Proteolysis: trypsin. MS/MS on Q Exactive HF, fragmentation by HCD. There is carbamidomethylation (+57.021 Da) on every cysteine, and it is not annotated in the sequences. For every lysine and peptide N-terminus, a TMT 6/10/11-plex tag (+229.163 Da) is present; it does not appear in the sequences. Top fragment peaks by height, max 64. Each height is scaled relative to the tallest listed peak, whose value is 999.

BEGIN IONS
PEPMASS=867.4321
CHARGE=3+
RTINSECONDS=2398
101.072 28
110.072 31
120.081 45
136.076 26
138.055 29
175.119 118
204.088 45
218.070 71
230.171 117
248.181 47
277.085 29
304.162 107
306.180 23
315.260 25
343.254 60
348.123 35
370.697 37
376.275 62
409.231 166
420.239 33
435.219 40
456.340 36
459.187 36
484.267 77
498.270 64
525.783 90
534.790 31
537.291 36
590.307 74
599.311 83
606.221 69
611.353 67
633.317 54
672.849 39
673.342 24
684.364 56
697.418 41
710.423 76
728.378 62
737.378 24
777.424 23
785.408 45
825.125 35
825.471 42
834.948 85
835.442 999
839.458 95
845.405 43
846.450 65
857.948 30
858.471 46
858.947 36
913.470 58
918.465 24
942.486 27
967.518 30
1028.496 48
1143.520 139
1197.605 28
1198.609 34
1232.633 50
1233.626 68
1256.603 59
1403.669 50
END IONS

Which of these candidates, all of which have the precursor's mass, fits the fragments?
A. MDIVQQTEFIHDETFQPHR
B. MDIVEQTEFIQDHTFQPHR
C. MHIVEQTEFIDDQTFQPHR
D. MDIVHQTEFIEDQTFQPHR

C = MHIVEQTEFIDDQTFQPHR. Matched b and y ions by option: 5 for A, 5 for B, 22 for C and 7 for D.

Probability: 99%
Peak identities: immonium Q 101.072; immonium H 110.072; immonium F 120.081; y1 175.119; whole tag 230.171; b3^2+ 306.180; y3 409.231; b5^2+ 420.239; b6^2+ 484.267; b2 498.270; b7-H2O^2+ 525.783; b7^2+ 534.790; y4 537.291; b8-H2O^2+ 590.307; b8^2+ 599.311; b3 611.353; b9^2+ 672.849; y5 684.364; b4 710.423; y6 785.408; b5 839.458; y7 913.470; b6 967.518; y8 1028.496; y9 1143.520; b8 1197.605; b8 isotope 1198.609; y10 1256.603; y11 1403.669